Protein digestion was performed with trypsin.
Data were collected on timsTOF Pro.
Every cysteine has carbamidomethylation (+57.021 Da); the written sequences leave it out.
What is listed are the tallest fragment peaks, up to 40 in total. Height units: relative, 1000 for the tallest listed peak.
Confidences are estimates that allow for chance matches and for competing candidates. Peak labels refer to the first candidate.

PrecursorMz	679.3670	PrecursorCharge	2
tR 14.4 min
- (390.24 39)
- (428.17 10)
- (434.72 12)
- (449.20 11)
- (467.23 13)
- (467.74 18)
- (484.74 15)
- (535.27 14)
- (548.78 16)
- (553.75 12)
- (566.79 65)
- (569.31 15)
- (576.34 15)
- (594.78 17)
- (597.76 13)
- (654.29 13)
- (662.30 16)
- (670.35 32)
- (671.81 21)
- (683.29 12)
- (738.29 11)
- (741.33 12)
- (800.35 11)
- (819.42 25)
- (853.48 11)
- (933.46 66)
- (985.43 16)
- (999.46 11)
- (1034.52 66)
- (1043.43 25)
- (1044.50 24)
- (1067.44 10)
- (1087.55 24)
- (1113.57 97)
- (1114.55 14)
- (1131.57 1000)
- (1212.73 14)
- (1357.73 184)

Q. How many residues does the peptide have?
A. It contains 13 residues.

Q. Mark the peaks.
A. 390.24 -> y4 | 819.42 -> y8 | 933.46 -> y9 +N | 467.23 -> y9²⁺ | 1034.52 -> y10 +T | 1131.57 -> y11 +P | 853.48 -> b8 | 1113.57 -> y11-H2O | 1114.55 -> y11-NH3 | 670.35 -> p-H2O²⁺ | 1357.73 -> p

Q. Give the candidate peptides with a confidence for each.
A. LIPTNDKADATAK, confident

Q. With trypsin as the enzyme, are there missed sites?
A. 1, on the C-terminal side of K7.

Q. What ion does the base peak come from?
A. Ion y11 is the peak at m/z 1131.57: the last 11 residues (PTNDKADATAK), charge 1+.

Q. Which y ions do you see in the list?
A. y4, y8, y9, y10 and y11.